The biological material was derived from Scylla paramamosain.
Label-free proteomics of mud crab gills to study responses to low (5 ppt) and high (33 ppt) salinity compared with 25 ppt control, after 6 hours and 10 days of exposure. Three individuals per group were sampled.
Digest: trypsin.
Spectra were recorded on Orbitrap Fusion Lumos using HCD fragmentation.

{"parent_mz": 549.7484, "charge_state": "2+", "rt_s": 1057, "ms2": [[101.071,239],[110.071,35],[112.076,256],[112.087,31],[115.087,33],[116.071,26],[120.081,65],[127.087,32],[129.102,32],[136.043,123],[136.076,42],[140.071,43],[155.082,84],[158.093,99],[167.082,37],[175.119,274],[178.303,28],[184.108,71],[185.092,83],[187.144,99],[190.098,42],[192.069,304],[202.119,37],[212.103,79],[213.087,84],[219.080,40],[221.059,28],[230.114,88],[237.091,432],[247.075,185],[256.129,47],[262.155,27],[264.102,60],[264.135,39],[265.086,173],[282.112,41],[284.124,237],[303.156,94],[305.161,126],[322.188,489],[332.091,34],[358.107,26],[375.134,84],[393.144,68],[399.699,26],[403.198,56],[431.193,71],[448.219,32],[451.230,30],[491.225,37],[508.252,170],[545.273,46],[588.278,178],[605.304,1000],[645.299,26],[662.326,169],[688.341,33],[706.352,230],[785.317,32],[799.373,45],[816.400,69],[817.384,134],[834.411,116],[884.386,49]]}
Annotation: 175.12: y1+ +R, 322.19: y2+ +F, 451.23: y3+ +E, 508.25: y4+ +G, 605.30: y5+ +P, 303.16: y5++, 706.35: y6+ +T, 834.41: y7+ +Q, 265.09: b2+ +M[Dioxidation]T, 393.14: b3+ +Q, 158.09: y1-NH3+, 305.16: y2-NH3+, 491.23: y4-NH3+, 588.28: y5-NH3+, 688.34: y6-H2O+, 816.40: y7-H2O+, 817.38: y7-NH3+, 247.08: b2-H2O+, 375.13: b3-H2O+, 136.04: a1+, 237.09: a2+, 127.09: internal PG-CO, 155.08: internal PG, 202.12: internal TQ-CO, 212.10: internal TQ-H2O, 230.11: internal TQ, 256.13: internal TPG, 284.12: internal PGE, 431.19: internal PGEF, 101.07: imm(Q), 112.09: imm(R-NH3), 120.08: imm(F)
Sequence: M[Dioxidation]TQTPGEFR
Conf.: 85%
Modified residues: dioxidation on M1; Elemental formula: C45H71N13O17S; Monoisotopic mass: 1097.4812 Da; Mass error: +1.0 ppm; Intensity explained: 72%; Bond coverage: 7 of 8; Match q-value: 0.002; Source protein: Tyrosinase copper-binding domain-containing protein (O3P69_004987, A0AAW0UCQ1); Neutral mass: 1097.482 Da; Order not fixed by the main ion series: M1-T2